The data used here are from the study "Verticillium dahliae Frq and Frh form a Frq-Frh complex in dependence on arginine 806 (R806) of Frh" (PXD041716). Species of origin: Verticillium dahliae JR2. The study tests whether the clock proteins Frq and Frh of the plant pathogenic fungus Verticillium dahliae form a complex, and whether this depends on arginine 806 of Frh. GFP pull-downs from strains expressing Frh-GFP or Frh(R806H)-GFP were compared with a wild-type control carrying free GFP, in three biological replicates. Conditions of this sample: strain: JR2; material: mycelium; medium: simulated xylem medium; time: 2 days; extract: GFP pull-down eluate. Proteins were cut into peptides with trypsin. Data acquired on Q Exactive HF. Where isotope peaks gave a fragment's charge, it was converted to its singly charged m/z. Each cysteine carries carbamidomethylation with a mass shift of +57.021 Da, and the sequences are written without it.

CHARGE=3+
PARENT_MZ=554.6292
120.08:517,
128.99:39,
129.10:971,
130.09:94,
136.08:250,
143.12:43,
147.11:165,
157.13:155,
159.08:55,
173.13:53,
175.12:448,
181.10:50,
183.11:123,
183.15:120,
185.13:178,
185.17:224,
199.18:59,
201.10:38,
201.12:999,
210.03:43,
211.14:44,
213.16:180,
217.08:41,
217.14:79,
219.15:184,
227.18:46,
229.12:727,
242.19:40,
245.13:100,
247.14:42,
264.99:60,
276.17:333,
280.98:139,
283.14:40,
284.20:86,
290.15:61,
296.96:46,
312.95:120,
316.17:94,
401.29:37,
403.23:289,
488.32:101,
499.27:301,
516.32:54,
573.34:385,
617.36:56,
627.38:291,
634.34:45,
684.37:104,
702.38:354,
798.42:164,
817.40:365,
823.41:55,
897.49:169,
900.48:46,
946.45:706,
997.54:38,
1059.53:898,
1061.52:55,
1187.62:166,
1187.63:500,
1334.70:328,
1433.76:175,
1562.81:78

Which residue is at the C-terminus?
R, that is, arginine.

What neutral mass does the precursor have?
1660.866 Da, the result of (m/z minus 1.00728) times 3.

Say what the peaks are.
- 175.12: y1
- 290.15: y2
- 403.23: y3
- 573.34: y5
- 702.38: y6
- 817.40: y7
- 946.45: y8
- 1059.53: y9
- 1187.63: y10
- 1334.70: y11
- 1433.76: y12
- 1562.81: y13
- 229.12: b2
- 684.37: y6-H2O
- 201.12: a2
- 199.18: int LL-CO
- 219.15: int VF-CO
- 227.18: int LL
- 242.19: int KL
- 247.14: int VF
- 276.17: int FK
- 284.20: int GLL
- 488.32: int VFKL
- 120.08: imm. F

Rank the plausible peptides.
{"VEVFKLEDEGLLDR": "99%"}

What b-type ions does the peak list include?
b2.

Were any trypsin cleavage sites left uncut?
Total missed: 1 (after K5).

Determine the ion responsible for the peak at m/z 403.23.
It is y3 at m/z 403.23: the last 3 residues (LDR), charge 1+.

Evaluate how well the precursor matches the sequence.
Taking 554.6297 as the calculated m/z, the error equals -0.9 ppm.